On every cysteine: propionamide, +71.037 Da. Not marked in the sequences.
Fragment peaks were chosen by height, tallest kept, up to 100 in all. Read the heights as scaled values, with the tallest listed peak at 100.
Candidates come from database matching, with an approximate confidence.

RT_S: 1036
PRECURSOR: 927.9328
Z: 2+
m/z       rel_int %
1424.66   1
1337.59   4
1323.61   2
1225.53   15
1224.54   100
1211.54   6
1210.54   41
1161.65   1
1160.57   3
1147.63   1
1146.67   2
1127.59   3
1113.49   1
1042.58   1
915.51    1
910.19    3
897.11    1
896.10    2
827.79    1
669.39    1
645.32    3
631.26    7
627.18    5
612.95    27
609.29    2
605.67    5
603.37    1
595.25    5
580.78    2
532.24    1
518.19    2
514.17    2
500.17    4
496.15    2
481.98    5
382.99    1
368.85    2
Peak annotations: 1127.59 y8 | 1224.54 y9 +P | 612.95 y9++ | 1337.59 y10 +L | 631.26 b6 | 500.17 b5-H2O | 1225.53 y9 13C
Ranked matches:
  ISETSLPPDM[Oxidation]YE[Methyl]CLR (confidence 0.80)

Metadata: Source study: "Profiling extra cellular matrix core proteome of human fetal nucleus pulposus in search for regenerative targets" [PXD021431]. Species sampled: Homo sapiens. Recorded for this sample: material: nucleus pulposus tissue; extract: total protein (RIPA and 2% SDS), SDS-PAGE pre-fractionated. Digest: trypsin. Spectra from LTQ Orbitrap Velos, fragmentation method CID. Fragment tolerance: 0.5 m/z.